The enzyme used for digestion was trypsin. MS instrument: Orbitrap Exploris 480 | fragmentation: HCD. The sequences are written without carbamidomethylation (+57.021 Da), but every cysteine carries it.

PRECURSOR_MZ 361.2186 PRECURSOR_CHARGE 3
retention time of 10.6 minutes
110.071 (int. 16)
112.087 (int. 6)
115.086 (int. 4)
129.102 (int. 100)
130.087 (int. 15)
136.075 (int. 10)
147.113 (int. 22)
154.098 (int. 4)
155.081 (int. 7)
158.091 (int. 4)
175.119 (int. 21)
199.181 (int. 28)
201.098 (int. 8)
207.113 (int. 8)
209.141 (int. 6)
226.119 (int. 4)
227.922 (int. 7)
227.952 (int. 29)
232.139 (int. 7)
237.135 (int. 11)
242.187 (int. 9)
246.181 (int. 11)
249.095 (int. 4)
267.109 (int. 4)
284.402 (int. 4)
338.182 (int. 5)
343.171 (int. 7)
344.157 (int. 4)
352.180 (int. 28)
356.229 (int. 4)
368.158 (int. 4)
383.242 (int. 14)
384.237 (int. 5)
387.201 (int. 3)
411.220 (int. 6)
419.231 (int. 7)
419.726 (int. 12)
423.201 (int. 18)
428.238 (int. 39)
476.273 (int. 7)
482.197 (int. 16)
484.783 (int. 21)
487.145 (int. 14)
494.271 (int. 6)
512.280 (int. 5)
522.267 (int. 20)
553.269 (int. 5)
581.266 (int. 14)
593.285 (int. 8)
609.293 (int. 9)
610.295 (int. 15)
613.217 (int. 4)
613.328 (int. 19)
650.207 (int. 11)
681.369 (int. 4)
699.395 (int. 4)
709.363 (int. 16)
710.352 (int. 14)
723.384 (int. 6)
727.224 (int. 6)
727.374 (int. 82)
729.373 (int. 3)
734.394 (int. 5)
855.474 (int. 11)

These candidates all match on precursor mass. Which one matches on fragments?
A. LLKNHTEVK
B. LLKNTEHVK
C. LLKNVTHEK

B fits best.

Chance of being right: 99%
Fragment ions: 110.07 -> immonium H | 129.10 -> y1-H2O | 130.09 -> y1-NH3 | 147.11 -> y1 | 199.18 -> a2 | 209.14 -> int HV-CO | 237.14 -> int HV | 242.19 -> int LK | 246.18 -> y2 | 267.11 -> int EH | 356.23 -> int LKN | 368.16 -> int TEH | 383.24 -> y3 | 419.23 -> y7-H2O²⁺ | 419.73 -> y7-NH3²⁺ | 428.24 -> y7²⁺ | 476.27 -> y8-NH3²⁺ | 482.20 -> int NTEH | 484.78 -> y8²⁺ | 494.27 -> y4-H2O | 512.28 -> y4 | 613.33 -> y5 | 699.40 -> b6 | 709.36 -> y6-H2O | 710.35 -> y6-NH3 | 727.37 -> y6 | 855.47 -> y7